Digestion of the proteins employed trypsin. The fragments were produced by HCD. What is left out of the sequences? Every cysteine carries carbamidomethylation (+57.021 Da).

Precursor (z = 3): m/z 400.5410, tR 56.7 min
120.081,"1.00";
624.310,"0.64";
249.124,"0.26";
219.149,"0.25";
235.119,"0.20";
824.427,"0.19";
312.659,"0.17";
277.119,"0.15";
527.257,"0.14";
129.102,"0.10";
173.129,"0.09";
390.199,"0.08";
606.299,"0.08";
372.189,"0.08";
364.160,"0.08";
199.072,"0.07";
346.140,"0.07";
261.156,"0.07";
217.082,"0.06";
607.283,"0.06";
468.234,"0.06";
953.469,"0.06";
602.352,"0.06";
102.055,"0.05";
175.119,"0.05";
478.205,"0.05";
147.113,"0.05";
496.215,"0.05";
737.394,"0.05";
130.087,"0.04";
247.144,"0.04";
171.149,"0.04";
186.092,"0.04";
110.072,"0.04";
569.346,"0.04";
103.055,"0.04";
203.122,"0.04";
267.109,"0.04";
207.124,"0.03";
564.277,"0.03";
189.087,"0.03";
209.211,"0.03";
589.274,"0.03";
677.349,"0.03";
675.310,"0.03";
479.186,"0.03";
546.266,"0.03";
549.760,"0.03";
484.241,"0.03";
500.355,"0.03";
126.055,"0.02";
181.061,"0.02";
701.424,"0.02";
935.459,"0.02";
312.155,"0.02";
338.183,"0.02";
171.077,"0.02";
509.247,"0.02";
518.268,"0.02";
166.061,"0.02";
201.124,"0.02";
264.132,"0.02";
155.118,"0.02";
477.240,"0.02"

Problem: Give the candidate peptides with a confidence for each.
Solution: VFQ(+0.98)SLPHENK (99%)

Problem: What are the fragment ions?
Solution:
m/z 120.081: Imm-F
m/z 624.310: y5
m/z 249.124: int FQ(+0.98)-CO
m/z 219.149: a2
m/z 235.119: int PH
m/z 824.427: y7
m/z 312.659: y5(2+)
m/z 277.119: int FQ(+0.98)
m/z 527.257: y4
m/z 129.102: y1-H2O
m/z 173.129: int SL-CO
m/z 390.199: y3
m/z 606.299: y5-H2O
m/z 372.189: y3-H2O
m/z 364.160: int PHE
m/z 199.072: int Q(+0.98)S-H2O
m/z 261.156: y2
m/z 217.082: int Q(+0.98)S
m/z 607.283: y5-NH3
m/z 468.234: y8-H2O(2+)
m/z 953.469: y8
m/z 102.055: Imm-E
m/z 478.205: int PHEN
m/z 147.113: y1
m/z 737.394: y6
m/z 130.087: y1-NH3
m/z 247.144: b2
m/z 110.072: Imm-H
m/z 267.109: int HE
m/z 207.124: int PH-CO
m/z 189.087: int Q(+0.98)S-CO
m/z 935.459: y8-H2O
m/z 509.247: y4-H2O
m/z 201.124: int SL
m/z 264.132: y4(2+)
m/z 477.240: y8(2+)

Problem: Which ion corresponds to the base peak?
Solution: mz=120.081; ion=Imm-F; description=the immonium ion of phenylalanine

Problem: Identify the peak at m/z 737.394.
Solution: The ion y6 gives the peak at m/z 737.394; it corresponds to the last 6 residues (LPHENK), charge 1+.